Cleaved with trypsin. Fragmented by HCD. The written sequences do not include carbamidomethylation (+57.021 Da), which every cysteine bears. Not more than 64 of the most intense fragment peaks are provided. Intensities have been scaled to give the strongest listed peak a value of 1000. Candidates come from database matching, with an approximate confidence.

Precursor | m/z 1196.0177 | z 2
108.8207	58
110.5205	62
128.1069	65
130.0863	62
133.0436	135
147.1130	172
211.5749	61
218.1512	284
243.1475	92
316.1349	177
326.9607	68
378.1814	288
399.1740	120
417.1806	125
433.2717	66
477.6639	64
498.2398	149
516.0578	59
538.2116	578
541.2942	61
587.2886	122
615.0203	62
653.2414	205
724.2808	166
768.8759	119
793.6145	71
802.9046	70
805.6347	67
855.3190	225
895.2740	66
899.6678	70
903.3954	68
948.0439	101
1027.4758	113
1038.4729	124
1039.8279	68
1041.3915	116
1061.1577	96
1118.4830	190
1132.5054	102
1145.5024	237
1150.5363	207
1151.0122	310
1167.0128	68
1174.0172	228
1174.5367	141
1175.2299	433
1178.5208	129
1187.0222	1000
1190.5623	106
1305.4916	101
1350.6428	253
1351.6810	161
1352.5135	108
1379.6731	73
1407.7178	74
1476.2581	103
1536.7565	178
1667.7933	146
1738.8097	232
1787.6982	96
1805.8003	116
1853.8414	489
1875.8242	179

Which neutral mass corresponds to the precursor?
By the relation M = (m/z − 1.00728) × 2, M is 2390.021 Da.

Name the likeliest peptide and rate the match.
[+42.0106]-LCTVATLRETYGEMADCCAK
How sure: 90%

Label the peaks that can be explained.
a1 at 128.11 | y1-NH3 at 130.09 | C(cam) immonium at 133.04 | y1 at 147.11 | y2 at 218.15 | b2 at 316.13 | y3 at 378.18 | b3-H2O at 399.17 | b3 at 417.18 | b4-H2O at 498.24 | y4 at 538.21 | b5 at 587.29 | y5 at 653.24 | y6 at 724.28 | b13^2 at 768.88 | y7 at 855.32 | y18^2 at 1038.47 | y9 at 1041.39 | y19^2 at 1118.48 | prec-H2O^2 at 1187.02 | y11 at 1305.49 | b12 at 1407.72 | b13 at 1536.76 | b14 at 1667.79 | b15 at 1738.81 | b16 at 1853.84 | y16 at 1875.82

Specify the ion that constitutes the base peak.
Identity of m/z 1187.0222: prec-H2O^2 - the whole peptide after loss of water.

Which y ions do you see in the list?
y1, y2, y3, y4, y5, y6, y7, y9, y11, y16, y18 and y19.